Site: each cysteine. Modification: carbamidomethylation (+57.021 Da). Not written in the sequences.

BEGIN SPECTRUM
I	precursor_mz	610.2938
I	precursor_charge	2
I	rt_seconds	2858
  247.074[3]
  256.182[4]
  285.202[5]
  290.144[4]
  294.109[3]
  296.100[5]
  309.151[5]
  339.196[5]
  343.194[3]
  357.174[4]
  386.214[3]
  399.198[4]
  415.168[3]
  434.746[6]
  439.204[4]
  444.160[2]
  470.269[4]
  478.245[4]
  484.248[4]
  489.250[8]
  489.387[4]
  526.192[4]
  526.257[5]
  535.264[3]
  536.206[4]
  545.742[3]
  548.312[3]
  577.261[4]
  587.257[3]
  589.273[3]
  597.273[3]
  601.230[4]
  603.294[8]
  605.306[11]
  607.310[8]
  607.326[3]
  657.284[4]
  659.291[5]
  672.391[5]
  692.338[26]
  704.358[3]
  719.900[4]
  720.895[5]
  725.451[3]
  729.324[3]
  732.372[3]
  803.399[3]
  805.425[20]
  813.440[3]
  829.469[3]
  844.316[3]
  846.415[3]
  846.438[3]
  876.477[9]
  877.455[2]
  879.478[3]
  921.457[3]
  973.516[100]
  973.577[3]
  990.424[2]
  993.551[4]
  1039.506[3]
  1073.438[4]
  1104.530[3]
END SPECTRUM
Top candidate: DMPALSALMDR
Certainty: confident
Calculated monoisotopic mass: 1218.5737 Da; Precursor error: -0.5 ppm; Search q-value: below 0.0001; Source protein: Acetyltransferase (CCNA_01147, A0A0H3C785); Peptide ends: one end was not made by the enzyme
What each peak is: 290.14 [y2], 605.31 [y5], 692.34 [y6], 805.43 [y7], 876.48 [y8], 973.52 [y9], 247.07 [b2], 415.17 [b4], 597.27 [b6-H2O]

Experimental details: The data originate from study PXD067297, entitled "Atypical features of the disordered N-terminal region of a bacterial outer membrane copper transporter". The sample derives from Caulobacter vibrioides NA1000. Proteolytic enzyme: trypsin. Analysis was carried out on timsTOF Pro.